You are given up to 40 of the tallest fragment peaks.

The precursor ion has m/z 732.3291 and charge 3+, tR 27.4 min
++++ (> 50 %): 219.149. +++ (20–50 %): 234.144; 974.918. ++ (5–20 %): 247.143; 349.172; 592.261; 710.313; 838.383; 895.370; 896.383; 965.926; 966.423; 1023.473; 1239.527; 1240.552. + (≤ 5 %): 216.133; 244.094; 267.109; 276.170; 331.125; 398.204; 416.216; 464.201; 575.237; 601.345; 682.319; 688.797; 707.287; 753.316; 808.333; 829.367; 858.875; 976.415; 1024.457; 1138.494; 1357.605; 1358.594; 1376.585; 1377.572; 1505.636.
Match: FVGTDGIEHTDKSTDQDDSK
Estimated confidence: confident, 99%
Next best: n/a
Elemental formula: C90H139N25O39
Calculated mass: 2193.9662 Da
Mass error: -0.3 ppm
Share of listed intensity explained: 85%
Backbone bonds with an ion: 15 of 19
Measured neutral mass: 2193.965 Da
Residues the ladder does not order: G3-D5, G6-I7, S19-K20
Marked peaks: 216.133 (y(2)-H2O+), 219.149 (a(2)+), 234.144 (y(2)+), 244.094 (int(DQ)), 247.143 (b(2)+), 267.109 (int(EH)), 276.170 (a(3)+), 331.125 (int(GTDG)), 349.172 (y(3)+), 464.201 (y(4)+), 575.237 (y(5)-NH3+), 592.261 (y(5)+), 688.797 (y(12)++), 707.287 (y(6)+), 753.316 (y(13)++), 808.333 (y(7)+), 829.367 (y(15)-H2O++), 838.383 (y(15)++), 895.370 (y(8)+), 965.926 (y(18)-H2O++), 966.423 (y(18)-NH3++), 974.918 (y(18)++), 1023.473 (y(9)+), 1024.457 (y(19)++), 1138.494 (y(10)+), 1239.527 (y(11)+), 1358.594 (y(12)-H2O+), 1376.585 (y(12)+), 1505.636 (y(13)+)

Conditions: The sample was prepared from Dreissena polymorpha. enzyme=trypsin. Recorded on Q Exactive HF.